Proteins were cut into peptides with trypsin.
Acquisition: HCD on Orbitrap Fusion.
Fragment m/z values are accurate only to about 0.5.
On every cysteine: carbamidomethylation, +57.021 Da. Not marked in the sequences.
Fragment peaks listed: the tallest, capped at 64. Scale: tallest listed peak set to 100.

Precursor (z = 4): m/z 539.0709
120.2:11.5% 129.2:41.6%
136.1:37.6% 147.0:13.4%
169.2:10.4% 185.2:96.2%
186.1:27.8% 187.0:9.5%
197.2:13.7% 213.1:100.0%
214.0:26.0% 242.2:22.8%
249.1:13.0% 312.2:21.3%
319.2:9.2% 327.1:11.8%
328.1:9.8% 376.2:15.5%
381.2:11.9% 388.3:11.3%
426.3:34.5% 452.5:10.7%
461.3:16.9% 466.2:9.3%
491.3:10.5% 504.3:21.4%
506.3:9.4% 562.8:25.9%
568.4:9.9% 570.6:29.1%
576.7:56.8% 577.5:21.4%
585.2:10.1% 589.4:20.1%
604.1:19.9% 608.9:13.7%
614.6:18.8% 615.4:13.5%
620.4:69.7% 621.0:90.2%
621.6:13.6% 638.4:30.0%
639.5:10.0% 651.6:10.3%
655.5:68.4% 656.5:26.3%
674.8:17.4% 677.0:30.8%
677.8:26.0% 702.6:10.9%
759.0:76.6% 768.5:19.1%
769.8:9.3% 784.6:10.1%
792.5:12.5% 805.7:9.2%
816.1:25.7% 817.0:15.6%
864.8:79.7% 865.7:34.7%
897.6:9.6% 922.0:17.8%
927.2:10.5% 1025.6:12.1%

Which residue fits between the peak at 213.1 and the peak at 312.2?
The interval measures 99.1 and matches valine (V), residue mass 99.1.

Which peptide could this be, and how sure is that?
VLVNPDYIDVEKLPAVLKK
Reliability: 0.99

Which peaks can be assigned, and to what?
129.2 y1-H2O, 136.1 Imm-Y, 147.0 y1, 185.2 a2, 213.1 b2, 312.2 b3, 388.3 y3, 426.3 b4, 562.8 y10^2+, 576.7 y15^3+, 638.4 b6, 639.5 b6 13C, 655.5 y6, 656.5 y6 13C, 677.0 y12^2+, 768.5 y7, 816.1 y14^2+, 864.8 y15^2+, 922.0 y16^2+, 1025.6 y9